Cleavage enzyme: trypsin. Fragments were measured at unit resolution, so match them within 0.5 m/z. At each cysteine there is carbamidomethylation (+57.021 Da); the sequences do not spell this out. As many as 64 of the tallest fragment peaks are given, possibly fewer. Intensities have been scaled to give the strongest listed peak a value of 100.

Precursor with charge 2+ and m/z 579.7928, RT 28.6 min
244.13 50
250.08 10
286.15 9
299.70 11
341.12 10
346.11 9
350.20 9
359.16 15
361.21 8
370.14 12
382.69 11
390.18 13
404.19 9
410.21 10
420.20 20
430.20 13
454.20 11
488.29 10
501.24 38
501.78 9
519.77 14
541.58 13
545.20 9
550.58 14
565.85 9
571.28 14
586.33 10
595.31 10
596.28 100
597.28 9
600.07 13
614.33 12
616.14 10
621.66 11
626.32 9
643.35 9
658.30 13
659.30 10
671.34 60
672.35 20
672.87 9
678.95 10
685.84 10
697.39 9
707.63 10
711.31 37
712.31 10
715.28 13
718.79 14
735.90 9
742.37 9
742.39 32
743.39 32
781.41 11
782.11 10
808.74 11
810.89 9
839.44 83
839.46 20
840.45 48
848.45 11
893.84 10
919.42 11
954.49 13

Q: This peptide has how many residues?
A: It contains 12 residues.

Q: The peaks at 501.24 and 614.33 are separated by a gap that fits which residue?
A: Here the gap is 113.09, a match for leucine or isoleucine (L/I) with its residue mass of 113.08.

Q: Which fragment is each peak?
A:
y2 +PK	244.13
y3 +D	359.16
y4 +A	430.20
y5 +A	501.24
y6 +L	614.33
y7 +G	671.34
y8 +A	742.39
y9 +P	839.44
y9++	420.20
y10 +D	954.49
b5	488.29
b6 +G	545.20
b7 +L	658.30
y3-H2O	341.12
b8-H2O	711.31
y7 isotope	672.35
b8-H2O isotope	712.31

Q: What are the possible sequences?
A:
1. GFDPAGLAADPK | 0.99